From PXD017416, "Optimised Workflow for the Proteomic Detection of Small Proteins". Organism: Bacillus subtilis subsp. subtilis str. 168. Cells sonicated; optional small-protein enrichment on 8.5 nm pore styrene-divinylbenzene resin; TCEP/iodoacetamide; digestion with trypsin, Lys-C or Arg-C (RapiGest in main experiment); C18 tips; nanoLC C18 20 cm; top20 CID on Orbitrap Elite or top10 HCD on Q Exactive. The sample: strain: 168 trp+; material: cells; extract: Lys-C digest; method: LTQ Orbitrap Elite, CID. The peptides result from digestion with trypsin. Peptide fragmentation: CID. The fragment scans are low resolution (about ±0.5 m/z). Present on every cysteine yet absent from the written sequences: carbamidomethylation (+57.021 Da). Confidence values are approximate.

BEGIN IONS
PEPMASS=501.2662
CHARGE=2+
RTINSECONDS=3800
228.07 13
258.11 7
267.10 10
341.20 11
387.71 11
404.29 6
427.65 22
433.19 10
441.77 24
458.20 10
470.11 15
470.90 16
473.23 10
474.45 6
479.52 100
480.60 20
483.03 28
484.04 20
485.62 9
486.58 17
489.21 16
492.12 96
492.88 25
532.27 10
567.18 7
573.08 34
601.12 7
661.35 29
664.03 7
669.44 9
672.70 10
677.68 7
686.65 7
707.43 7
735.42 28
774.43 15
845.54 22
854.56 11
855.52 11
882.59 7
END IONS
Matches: {"[Carbamyl]-IAIEQAGEK": "85%"}
Formula: C42H72N12O16
Theoretical neutral mass: 1000.5189 Da
Bonds covered: 7 of 8
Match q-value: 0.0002
Source protein: Bifunctional purine biosynthesis protein PurH (purH, P12048)
Position in protein: 442-450
Observed mass: 1000.518 Da
Residues the ladder does not order: G7-E8
What each peak is: [(228.07, "b(2)"), (341.20, "b(3)"), (387.71, "y(7)++"), (404.29, "y(4)"), (470.11, "b(4)"), (492.12, "p-H2O++"), (532.27, "y(5)"), (661.35, "y(6)"), (669.44, "b(6)"), (774.43, "y(7)"), (845.54, "y(8)"), (855.52, "b(8)")]